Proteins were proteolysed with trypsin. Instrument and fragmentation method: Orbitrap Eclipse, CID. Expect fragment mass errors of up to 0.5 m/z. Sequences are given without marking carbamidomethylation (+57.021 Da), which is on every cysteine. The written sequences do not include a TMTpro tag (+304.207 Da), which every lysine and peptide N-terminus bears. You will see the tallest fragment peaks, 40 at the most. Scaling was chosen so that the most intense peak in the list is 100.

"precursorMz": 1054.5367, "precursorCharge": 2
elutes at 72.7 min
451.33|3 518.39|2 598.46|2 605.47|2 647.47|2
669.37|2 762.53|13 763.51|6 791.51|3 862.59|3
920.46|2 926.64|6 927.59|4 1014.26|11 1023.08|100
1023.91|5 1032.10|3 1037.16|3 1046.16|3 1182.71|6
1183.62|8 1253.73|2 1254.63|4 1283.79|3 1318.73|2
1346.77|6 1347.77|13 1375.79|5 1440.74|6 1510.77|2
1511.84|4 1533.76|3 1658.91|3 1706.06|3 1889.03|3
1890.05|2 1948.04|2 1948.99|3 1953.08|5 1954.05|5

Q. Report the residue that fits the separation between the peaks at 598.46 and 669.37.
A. Spacing 70.91 -> alanine (A), residue mass 71.04.

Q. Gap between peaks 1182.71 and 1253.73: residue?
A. Taking the difference yields 71.02, in agreement with alanine (A), residue mass 71.04.

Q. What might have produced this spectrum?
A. {"DVENGTFDAWAM(ox)K": "99%"}

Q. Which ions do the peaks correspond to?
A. b4 = 762.53; b8 = 1182.71; y5 = 926.64; y9 = 1346.77; b4 13C = 763.51; y5 13C = 927.59; y1 = 451.33; a5 = 791.51; b9 = 1253.73; y3 = 669.37; b11 = 1510.77; y2 = 598.46; b6 = 920.46

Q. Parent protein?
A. Disulfide bond formation protein DsbA (DEJ46_29525, A0A5P2B330), residues 211 to 223.

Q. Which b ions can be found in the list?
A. b4, b6, b8, b9 and b11.

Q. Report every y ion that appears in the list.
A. y1, y2, y3, y5 and y9.

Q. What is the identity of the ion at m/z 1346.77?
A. The ion observed at m/z 1346.77 is y9. It represents the last 9 residues (GTFDAWAMK), charge 1+.